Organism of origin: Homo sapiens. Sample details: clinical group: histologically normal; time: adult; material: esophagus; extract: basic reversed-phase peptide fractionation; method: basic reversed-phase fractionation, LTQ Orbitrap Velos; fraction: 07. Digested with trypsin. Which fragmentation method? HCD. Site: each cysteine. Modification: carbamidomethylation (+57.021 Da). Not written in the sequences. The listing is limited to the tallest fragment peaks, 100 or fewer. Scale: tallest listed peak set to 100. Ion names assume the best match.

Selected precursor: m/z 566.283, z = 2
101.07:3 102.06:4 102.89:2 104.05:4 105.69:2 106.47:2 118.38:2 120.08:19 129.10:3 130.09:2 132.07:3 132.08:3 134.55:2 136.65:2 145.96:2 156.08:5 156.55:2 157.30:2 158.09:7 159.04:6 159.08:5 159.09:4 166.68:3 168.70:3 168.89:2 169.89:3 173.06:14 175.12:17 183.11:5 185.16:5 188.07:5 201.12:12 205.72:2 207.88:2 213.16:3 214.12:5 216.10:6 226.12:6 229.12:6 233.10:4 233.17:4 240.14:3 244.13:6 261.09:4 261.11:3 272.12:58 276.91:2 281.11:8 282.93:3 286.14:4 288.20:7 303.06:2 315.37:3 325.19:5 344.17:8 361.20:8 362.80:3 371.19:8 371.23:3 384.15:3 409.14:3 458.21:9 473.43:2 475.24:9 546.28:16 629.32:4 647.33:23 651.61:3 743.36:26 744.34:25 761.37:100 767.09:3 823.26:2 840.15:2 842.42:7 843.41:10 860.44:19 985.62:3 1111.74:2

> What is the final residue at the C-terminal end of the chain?
Arginine, i.e. R.

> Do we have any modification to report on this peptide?
Yes. Mods: carbamylation on the N-terminus.

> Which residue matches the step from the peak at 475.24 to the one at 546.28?
The peaks are 71.04 apart, matching alanine (A) with residue mass 71.04.

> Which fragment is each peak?
y1 = 175.12 | y2 = 361.20 | y3 = 475.24 | y4 = 546.28 | y5 = 647.33 | y6 = 761.37 | y7 = 860.44 | b1 = 159.04 | b2 = 272.12 | b3 = 371.19 | y1-NH3 = 158.09 | y2-NH3 = 344.17 | y3-NH3 = 458.21 | y5-H2O = 629.32 | y6-H2O = 743.36 | y6-NH3 = 744.34 | y7-NH3 = 843.41 | a2 = 244.13 | internal LV-CO = 185.16 | internal LV = 213.16 | internal VN = 214.12 | internal NT = 216.10 | W immonium = 159.09

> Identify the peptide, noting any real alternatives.
[+43.0058]-DLVNTANWR
Assignment confidence: 0.99
Not ruled out: n/a

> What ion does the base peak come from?
Ion y6 is the peak at m/z 761.37: the last 6 residues (NTANWR), charge 1+.